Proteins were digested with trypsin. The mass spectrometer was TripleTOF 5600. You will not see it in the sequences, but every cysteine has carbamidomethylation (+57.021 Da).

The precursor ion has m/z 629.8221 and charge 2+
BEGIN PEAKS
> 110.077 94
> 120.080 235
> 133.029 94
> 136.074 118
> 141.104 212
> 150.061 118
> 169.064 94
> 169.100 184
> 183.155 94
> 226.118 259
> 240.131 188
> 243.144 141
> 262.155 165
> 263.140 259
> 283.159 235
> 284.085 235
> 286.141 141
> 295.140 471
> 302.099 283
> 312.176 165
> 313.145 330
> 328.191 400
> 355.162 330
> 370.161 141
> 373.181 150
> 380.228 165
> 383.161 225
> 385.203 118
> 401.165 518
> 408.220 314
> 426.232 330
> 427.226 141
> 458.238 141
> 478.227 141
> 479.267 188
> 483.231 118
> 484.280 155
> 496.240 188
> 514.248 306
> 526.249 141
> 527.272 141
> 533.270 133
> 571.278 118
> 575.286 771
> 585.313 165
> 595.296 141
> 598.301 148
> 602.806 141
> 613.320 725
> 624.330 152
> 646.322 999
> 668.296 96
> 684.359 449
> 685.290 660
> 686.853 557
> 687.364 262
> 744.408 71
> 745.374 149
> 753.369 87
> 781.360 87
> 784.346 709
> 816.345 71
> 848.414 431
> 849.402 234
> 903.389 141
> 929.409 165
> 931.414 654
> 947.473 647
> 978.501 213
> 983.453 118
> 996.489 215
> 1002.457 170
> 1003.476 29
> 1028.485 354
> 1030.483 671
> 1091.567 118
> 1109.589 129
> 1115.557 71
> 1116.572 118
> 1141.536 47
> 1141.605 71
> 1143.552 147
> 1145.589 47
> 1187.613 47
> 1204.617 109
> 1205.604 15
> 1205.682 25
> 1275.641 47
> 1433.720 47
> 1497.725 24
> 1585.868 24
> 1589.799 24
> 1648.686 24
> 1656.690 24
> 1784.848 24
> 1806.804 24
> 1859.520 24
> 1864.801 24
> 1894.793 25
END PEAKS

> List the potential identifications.
EGDVIVAPAGSIM
Reliability: 99%

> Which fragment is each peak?
150.061	y1+
226.118	PAG internal
263.140	y2+
284.085	b3-H2O+
302.099	b3+
383.161	b4-H2O+
401.165	b4+
426.232	PAGSI internal
478.227	y5+
496.240	b5-H2O+
514.248	b5+
575.286	y6+
613.320	b6+
646.322	y7+
684.359	b7+
978.501	b11-H2O+
996.489	b11+
1091.567	b12-H2O+
1109.589	b12+

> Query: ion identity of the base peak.
The annotation at m/z 646.322 is y7+, which stands for the last 7 residues (APAGSIM), charge 1+.